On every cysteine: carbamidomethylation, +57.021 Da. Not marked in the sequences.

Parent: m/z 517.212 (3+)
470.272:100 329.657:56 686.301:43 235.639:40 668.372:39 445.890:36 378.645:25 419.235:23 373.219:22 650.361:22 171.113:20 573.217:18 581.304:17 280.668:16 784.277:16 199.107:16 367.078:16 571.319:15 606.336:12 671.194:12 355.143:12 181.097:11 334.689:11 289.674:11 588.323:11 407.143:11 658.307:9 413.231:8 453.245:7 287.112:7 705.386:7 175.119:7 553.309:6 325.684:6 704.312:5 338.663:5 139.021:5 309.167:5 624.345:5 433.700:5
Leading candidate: S(+79.97)RT(+79.97)PS(+79.97)LPTPPTR, highly likely
Mods: phosphorylation on S1, phosphorylation on T3 and phosphorylation on S5; Theoretical neutral mass: 1548.6140 Da; Share of listed intensity explained: 50%; Backbone bonds with an ion: 5 of 11; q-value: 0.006; Observed mass: 1548.614 Da
Ion assignments:
- int(PT-CO), 171.113
- y(1), 175.119
- int(PT-H2O), 181.097
- int(PT), 199.107
- y(4)++, 235.639
- y(6)-H2O++, 325.684
- y(6)++, 334.689
- y(3), 373.219
- b(3)-H3PO4, 407.143
- y(4)-NH3, 453.245
- y(4), 470.272
- y(5)-H2O, 553.309
- y(5), 571.319
- y(6)-H2O, 650.361
- y(6), 668.372
- b(5)-H3PO4, 671.194
- b(6)-H3PO4, 784.277

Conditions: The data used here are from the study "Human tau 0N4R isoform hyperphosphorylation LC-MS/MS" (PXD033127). Source species: Homo sapiens. Experimental condition: material: recombinant tau 0N4R protein; genotype: wild type tau; treatment: PKA then GSK-3beta phosphorylation. Proteolytic enzyme: trypsin. Mass spectrometer used: Q Exactive.